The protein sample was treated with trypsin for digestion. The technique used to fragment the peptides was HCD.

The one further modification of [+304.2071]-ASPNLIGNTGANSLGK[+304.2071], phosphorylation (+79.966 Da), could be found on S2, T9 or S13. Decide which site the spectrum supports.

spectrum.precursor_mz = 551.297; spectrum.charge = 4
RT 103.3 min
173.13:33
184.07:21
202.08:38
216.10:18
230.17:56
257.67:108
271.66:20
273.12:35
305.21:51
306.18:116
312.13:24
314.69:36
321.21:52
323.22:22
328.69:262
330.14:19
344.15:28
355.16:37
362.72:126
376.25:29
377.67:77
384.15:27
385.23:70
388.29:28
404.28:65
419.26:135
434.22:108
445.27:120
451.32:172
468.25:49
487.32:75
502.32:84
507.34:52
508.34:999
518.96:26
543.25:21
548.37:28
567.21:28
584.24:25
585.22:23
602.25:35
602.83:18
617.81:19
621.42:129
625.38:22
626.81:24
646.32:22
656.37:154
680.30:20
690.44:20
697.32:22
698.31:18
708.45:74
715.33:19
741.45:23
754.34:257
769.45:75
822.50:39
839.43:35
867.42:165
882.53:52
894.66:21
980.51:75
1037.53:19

Position of the modification: S2. Written out: [+304.2071]-AS[+79.9663]PNLIGNTGANSLGK[+304.2071]. b4 at 754.34, b5 at 867.42 and b6 at 980.51 will fit S2 but will not fit T9. Ion evidence (b4 at 754.34, b5 at 867.42 and b6 at 980.51) fits S2, not S13.

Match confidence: 99%
Assignments:
184.07 → int. NS-18
202.08 → int. NS
216.10 → int. NT
273.12 → int. GNT
305.21 → cleaved tag
330.14 → int. GNTG
344.15 → int. NTGA
376.25 → b1
445.27 → b2-98
451.32 → y1
508.34 → y2
543.25 → b2
602.83 → y10-18^2
621.42 → y3
656.37 → b4-98
690.44 → y4-18
708.45 → y4
754.34 → b4
769.45 → b5-98
822.50 → y5
839.43 → a5
867.42 → b5
882.53 → b6-98
980.51 → b6
1037.53 → b7